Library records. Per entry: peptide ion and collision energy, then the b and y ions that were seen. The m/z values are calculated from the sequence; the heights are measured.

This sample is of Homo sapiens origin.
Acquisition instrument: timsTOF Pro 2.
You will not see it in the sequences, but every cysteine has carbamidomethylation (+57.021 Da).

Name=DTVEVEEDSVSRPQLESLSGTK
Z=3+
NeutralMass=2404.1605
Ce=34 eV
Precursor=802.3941
Mass	RA	label
316.150	57	b3
445.193	27	b4
544.261	53	b5
608.338	76	y11^2+
651.854	58	y12^2+
673.304	100	b6
701.388	54	y13^2+
802.346	56	b7
802.418	51	y15^2+
866.939	42	y16^2+
931.461	70	y17^2+
980.995	69	y18^2+

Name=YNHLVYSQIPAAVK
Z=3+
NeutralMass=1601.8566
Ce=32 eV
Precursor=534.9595
Mass	RA	label
246.181	50	y2
317.218	34	y3
388.255	39	y4
415.172	58	b3
485.308	100	y5
503.243	42	b8^2+
528.257	43	b4
538.311	33	y10^2+
598.392	67	y6
627.325	83	b5
726.451	33	y7
790.388	28	b6
813.483	12	y8
877.420	24	b7
1005.479	15	b8

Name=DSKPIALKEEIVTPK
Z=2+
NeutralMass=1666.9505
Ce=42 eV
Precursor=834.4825
Mass	RA	label
244.166	76	y2
541.298	53	b5
557.366	59	y5
612.335	100	b6
815.451	12	y7
853.514	63	b8
943.546	56	y8
1111.599	16	b10
1127.667	94	y10

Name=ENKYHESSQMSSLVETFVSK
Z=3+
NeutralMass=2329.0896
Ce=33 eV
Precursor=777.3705
Mass	RA	label
480.282	46	y4
535.251	82	b4
552.241	79	b9^2+
581.329	39	y5
614.318	71	y11^2+
617.761	45	b10^2+
672.310	31	b5
678.347	56	y12^2+
704.794	64	b12^2+
710.372	93	y6
761.336	100	b13^2+
765.379	5	y14^2+
809.440	84	y7
810.870	69	b14^2+
922.524	40	y8
1009.556	55	y9
1092.499	40	b19^2+
1096.589	59	y10
1103.475	35	b9
1227.629	40	y11